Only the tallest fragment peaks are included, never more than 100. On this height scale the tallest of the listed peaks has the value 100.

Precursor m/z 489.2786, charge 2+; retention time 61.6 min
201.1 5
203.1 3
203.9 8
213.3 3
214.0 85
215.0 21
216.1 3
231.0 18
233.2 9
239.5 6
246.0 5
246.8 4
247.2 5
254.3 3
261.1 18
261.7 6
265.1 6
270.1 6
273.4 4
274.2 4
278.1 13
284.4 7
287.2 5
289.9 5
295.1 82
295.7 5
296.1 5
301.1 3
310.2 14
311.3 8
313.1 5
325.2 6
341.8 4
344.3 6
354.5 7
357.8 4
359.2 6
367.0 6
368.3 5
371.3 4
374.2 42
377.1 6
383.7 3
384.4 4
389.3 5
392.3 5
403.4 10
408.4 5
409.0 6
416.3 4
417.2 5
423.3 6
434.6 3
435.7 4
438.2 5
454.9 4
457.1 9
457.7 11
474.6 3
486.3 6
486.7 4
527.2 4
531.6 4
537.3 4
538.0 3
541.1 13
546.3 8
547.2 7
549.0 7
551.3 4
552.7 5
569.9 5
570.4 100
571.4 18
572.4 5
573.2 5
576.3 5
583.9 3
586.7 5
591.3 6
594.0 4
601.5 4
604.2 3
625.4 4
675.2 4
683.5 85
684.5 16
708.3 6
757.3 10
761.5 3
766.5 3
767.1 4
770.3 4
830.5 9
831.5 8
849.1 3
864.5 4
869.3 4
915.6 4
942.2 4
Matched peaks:
y3: 261.1
y4: 374.2
y6: 570.4
y7: 683.5
y8: 830.5
b2: 295.1
b2-NH3: 278.1
y6 iso1: 571.4
y7 iso1: 684.5
Matches:
- FM[Oxidation]IPVIGGK [0.99]
Modified residues: oxidation on M2
Elemental formula: C46H76N10O11S
Monoisotopic mass: 976.5416 Da
Precursor error: +1.1 ppm
Share of listed intensity explained: 40%
Cleavages seen: 5 of 8
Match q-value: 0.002
Observed mass: 976.543 Da
Residues the ladder does not order: P4-V5, G7-K9

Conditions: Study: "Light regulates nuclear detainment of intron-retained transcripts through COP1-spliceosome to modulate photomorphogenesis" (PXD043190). The specimen is from Arabidopsis thaliana. The protein sample was treated with trypsin for digestion. MS2 spectra: HCD, acquired on Orbitrap Fusion. MS2 resolution: low (0.5 m/z tolerance).